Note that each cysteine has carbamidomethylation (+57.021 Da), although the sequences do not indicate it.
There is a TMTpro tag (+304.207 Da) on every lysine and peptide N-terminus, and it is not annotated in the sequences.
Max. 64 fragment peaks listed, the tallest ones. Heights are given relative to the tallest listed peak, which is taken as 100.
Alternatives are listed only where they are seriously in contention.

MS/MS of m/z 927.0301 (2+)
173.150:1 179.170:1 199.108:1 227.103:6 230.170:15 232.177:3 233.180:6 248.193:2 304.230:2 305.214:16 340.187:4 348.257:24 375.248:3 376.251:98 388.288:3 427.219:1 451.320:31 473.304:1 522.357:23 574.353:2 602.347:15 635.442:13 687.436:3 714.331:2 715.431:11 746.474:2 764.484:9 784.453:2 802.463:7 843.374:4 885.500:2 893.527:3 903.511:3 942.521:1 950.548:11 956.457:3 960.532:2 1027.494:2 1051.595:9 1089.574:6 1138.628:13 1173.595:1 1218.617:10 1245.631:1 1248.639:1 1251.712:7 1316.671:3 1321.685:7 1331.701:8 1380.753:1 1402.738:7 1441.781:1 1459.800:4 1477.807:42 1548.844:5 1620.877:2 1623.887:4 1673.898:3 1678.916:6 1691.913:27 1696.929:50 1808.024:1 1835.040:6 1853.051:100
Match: APELSTGEELAK (99%)
PTMs: only the fixed ones
Elemental formula: C69[13C]14H139N15[15N]4O27
Theoretical neutral mass: 1852.0439 Da
Explained intensity: 75%
Cleavages seen: 11 of 11
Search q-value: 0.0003
Protein: Acylamino-acid-releasing enzyme (APEH, A0A9F2NGE1)
Order taken from the database: none
Peak annotations: p+ at 1853.051, b1+ at 376.251, y11+ at 1477.807, y1+ at 451.320, a1+ at 348.257, y2+ at 522.357, intact tag at 305.214, b3+ at 602.347, y3+ at 635.442, y8+ at 1138.628, b4+ at 715.431, y6+ at 950.548, b9+ at 1218.617, y4+ at 764.484, y7+ at 1051.595, b10+ at 1331.701, y9+ at 1251.712, b11+ at 1402.738, b5+ at 802.463, b8+ at 1089.574, int(PE) at 227.103, y11-H2O+ at 1459.800, int(PEL) at 340.187, y5+ at 893.527, a4+ at 687.436, b6+ at 903.511, a3+ at 574.353, b6-H2O+ at 885.500, b7+ at 960.532, b5-H2O+ at 784.453, y4-H2O+ at 746.474, int(PELS) at 427.219, b2+ at 473.304, int(PE-CO) at 199.108, y10+ at 1380.753, b7-H2O+ at 942.521

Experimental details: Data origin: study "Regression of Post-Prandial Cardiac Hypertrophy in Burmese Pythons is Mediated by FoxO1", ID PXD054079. The sample was obtained from Python bivittatus. Sample details: material: heart ventricle tissue; mixed: pooled feeding timepoints (TMT multiplex). The protein sample was treated with trypsin for digestion. Acquired on Q Exactive HF-X. Multiply charged fragments may be listed at their singly charged m/z, since the data were charge-deconvoluted.